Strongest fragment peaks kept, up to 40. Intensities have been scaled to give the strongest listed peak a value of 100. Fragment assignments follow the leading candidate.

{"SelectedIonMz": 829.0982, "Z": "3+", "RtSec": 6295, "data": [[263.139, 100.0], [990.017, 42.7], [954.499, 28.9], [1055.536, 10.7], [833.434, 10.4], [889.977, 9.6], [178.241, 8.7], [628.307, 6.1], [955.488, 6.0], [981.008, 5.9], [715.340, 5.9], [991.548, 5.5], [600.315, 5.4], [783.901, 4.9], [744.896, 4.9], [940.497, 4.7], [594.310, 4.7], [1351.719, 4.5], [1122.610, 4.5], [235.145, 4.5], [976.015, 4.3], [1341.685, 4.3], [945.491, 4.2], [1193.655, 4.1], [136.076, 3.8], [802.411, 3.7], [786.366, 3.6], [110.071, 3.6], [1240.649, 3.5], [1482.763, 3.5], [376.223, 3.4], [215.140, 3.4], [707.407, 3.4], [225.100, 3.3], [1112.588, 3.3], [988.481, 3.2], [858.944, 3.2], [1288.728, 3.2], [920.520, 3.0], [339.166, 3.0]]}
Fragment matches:
b2	263.139
b3	376.223
b5	628.307
b6	715.340
b9	988.481
b14 2+	783.901
b15 2+	833.434
b16 2+	889.977
b17 2+	954.499
b18 2+	990.017
b19 2+	1055.536
y7-H2O	802.411
b17-H2O 2+	945.491
b18-H2O 2+	981.008
a2	235.145
a5	600.315
int(HS)	225.100
Imm-H	110.071
Imm-Y	136.076
Leading candidate: VYLDHSATTPVRPEVLEAMLPF, confident
Chemical formula: C114H177N27O33S | Theoretical neutral mass: 2484.2723 Da | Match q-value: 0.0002 | Measured neutral mass: 2484.273 Da

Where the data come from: Taxon: Moorella thermoacetica ATCC 39073. The protease here was trypsin. Mass spectrometer Orbitrap Fusion Lumos, fragmentation HCD.